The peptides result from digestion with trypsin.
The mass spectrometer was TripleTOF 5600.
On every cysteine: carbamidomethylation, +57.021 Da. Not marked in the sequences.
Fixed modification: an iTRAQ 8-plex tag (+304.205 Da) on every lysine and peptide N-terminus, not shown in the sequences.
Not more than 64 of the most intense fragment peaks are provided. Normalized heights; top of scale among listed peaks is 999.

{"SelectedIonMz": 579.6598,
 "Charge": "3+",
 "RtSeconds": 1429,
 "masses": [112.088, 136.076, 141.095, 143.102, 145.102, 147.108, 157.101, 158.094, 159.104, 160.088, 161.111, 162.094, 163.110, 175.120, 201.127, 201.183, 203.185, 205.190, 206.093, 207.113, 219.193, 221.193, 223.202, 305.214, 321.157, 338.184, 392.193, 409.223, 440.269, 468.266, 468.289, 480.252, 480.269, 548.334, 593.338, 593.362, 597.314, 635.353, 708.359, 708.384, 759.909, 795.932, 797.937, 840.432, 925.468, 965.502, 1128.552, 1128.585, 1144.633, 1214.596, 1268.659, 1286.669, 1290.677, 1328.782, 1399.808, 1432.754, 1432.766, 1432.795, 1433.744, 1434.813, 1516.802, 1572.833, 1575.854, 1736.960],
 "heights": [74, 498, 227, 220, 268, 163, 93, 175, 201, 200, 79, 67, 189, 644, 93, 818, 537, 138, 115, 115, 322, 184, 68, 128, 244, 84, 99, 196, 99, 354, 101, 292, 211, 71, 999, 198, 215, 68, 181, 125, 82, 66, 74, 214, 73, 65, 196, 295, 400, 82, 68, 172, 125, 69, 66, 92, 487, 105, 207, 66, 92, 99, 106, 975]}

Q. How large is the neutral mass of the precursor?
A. The neutral mass is 1735.958 Da, from (m/z − 1.00728) × 3.

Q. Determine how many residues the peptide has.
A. A total of 9 residues.

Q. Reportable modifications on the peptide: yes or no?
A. No, there is none to report.

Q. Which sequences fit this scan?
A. {"YEKDIAAYR": "very strong"}

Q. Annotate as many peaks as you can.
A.
136.076: immonium Y
158.094: y1-NH3
175.120: y1
305.214: intact tag
321.157: y2-NH3
338.184: y2
392.193: y3-NH3
409.223: y3
468.266: b1
480.252: y4
593.338: y5
597.314: b2
635.353: y8++
708.359: y6
1144.633: b4
1328.782: b6
1399.808: b7
1736.960: prec

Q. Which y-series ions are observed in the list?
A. y1, y2, y3, y4, y5, y6 and y8.

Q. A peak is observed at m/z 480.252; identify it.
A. The ion y4 gives the peak at m/z 480.252; it corresponds to the last 4 residues (AAYR), charge 1+.

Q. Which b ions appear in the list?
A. b1, b2, b4, b6 and b7.

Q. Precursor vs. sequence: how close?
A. Error -8.2 ppm vs. calculated m/z 579.6646.